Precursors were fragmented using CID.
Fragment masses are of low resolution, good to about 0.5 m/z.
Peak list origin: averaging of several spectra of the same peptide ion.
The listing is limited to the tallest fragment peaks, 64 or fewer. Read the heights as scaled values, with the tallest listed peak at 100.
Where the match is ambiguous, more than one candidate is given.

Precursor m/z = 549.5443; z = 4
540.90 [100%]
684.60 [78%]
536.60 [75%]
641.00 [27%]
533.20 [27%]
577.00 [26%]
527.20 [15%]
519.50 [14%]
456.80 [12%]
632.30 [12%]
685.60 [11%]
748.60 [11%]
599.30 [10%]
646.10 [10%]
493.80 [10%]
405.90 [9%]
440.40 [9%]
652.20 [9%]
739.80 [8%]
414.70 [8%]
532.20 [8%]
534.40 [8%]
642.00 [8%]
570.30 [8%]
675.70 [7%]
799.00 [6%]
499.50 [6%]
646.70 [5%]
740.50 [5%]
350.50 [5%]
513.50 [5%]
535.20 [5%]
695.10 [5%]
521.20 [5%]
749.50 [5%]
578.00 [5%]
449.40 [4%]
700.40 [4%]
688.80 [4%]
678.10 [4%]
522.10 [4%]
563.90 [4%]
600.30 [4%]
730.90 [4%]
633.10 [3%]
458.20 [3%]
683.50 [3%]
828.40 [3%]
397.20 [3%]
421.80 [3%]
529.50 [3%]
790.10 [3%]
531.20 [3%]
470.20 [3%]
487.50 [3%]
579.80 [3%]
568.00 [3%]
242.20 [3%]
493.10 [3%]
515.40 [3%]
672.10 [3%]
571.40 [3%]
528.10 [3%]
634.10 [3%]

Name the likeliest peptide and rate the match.
  LKDLETQSQDGTFDKLTKK: 99%

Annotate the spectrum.
242.20	b_2
414.70	b_7++
440.40	y_7++
456.80	y_12+++
470.20	b_4
519.50	y_9++
533.20	y_14+++
577.00	y_10++
599.30	b_5
600.30	b_5 isotope
641.00	y_11++
652.20	y_17+++
684.60	y_12++
700.40	b_6
748.60	y_13++
799.00	y_14++
828.40	b_7

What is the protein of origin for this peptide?
Small ribosomal subunit protein uS2 (rpsB, P0A7V0), residues 114 to 132.

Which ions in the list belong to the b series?
b2, b4, b5, b6 and b7.

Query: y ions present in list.
y7, y9, y10, y11, y12, y13, y14 and y17.

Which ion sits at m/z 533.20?
m/z: 533.20 | Ion: y_14+++ | Description: the last 14 residues (TQSQDGTFDKLTKK), charge 3+